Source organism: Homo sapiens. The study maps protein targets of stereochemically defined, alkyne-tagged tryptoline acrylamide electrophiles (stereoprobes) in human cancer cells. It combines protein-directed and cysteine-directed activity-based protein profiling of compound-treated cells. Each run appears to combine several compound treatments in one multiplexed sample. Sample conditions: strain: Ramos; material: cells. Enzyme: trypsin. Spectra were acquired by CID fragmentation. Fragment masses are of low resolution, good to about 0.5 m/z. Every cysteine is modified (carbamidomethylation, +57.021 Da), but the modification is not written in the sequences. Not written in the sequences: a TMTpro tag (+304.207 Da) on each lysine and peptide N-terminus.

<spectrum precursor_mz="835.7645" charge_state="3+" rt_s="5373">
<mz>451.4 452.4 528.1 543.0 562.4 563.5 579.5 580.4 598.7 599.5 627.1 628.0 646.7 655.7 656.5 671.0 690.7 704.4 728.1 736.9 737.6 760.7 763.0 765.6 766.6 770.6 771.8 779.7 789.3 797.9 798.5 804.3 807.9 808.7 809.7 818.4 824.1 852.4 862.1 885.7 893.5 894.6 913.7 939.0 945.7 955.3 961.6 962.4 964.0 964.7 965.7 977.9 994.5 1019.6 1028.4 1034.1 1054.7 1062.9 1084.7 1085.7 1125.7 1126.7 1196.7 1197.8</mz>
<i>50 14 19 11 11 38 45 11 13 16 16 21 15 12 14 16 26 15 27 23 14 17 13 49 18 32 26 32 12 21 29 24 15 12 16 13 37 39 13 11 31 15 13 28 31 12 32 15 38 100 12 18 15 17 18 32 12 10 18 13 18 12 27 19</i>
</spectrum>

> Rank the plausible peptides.
1. FMVADDAAAGSGGSAQWQK | 99%

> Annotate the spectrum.
y1: 451.4
y2: 579.5
y3: 765.6
y4: 893.5
y5: 964.7
y9 2+: 627.1
y10 2+: 655.7
y17 2+: 962.4
b8: 1125.7
b8 2+: 563.5
b9: 1196.7
b11 2+: 671.0
b13 2+: 728.1
b17 2+: 964.0
y2-NH3: 562.4
y2 isotope: 580.4
y3 isotope: 766.6
y4 isotope: 894.6
y5 isotope: 965.7
b8 isotope: 1126.7
b9 isotope: 1197.8

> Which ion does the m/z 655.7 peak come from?
The ion at m/z 655.7 is y10 2+, corresponding to the last 10 residues (GSGGSAQWQK), charge 2+.

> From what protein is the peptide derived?
SH2B adapter protein 2 (SH2B2, O14492), residues 202 to 220.